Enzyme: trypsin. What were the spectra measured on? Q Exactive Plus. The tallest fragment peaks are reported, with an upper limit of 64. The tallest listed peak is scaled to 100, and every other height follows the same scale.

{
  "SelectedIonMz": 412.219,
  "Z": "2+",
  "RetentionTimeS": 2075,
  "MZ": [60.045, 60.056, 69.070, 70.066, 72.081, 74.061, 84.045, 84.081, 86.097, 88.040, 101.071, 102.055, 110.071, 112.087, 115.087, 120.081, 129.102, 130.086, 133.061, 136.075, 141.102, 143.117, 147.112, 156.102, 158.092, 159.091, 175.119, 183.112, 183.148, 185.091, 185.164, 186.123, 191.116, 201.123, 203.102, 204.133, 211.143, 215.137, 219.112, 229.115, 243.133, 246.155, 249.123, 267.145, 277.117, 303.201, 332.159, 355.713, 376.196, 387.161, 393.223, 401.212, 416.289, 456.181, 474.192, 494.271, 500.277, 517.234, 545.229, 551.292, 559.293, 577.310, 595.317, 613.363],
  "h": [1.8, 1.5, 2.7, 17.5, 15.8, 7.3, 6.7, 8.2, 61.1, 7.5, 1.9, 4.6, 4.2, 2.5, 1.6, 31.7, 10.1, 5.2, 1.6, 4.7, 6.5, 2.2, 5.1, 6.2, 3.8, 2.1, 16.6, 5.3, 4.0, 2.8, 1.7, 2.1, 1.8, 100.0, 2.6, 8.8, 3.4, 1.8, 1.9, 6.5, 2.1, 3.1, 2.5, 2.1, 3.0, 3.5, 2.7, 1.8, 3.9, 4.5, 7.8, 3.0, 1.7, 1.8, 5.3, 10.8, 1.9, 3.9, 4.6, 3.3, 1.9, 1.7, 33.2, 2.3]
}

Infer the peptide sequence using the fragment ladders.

The neutral mass calculated from the precursor m/z 412.219 and charge 2+ is 822.423 Da.

y series | from C-terminus | start H2O + H+ (19.018):
y1 175.119: +156.101 = R
y2 246.155: +71.036 = A
y3 393.223: +147.068 = F
y4 494.271: +101.048 = T
y5 595.317: +101.046 = T
What is left from the last y ion to MH+: 228.11 = perhaps D + L/I, or E + V (order unknown)

Together the steps give <gap 228.11>TTFAR, with each open stretch written as its mass.

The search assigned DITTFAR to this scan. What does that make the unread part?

228.11 = DI (calculated 228.111)
Calculated mass 822.424 Da; observed 822.423 Da.

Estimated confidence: 98%
Peaks accounted for: 74.061 [imm T], 86.097 [imm L/I], 88.040 [a1], 112.087 [imm R-NH3], 120.081 [imm F], 158.092 [y1-NH3], 175.119 [y1], 185.091 [internal TT-H2O], 191.116 [internal FA-CO], 201.123 [a2], 203.102 [internal TT], 215.137 [internal IT], 219.112 [internal FA], 229.115 [b2], 246.155 [y2], 249.123 [internal TF], 376.196 [y3-NH3], 393.223 [y3], 494.271 [y4], 577.310 [y5-H2O], 595.317 [y5]